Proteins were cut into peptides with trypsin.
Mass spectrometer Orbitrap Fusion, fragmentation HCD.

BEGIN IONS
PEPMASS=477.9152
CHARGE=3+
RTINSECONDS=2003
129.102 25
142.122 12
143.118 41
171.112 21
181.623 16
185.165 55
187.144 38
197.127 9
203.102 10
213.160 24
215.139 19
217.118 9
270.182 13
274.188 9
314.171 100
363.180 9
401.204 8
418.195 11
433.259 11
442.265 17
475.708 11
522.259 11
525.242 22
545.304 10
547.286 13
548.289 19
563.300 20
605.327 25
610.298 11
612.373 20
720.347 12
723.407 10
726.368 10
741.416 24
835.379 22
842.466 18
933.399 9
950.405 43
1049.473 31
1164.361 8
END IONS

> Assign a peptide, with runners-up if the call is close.
LVGIVDDDGGKESK, 0.99

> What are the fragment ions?
605.327 (y6), 720.347 (y7), 835.379 (y8), 418.195 (y8++), 950.405 (y9), 475.708 (y9++), 1049.473 (y10), 525.242 (y10++), 610.298 (y12++), 213.160 (b2), 270.182 (b3), 129.102 (y1-H2O), 217.118 (y2-NH3), 185.165 (a2)

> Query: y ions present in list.
y6, y7, y8, y9, y10 and y12.

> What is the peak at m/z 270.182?
You are looking at b3 at m/z 270.182, which corresponds to the first 3 residues (LVG), charge 1+.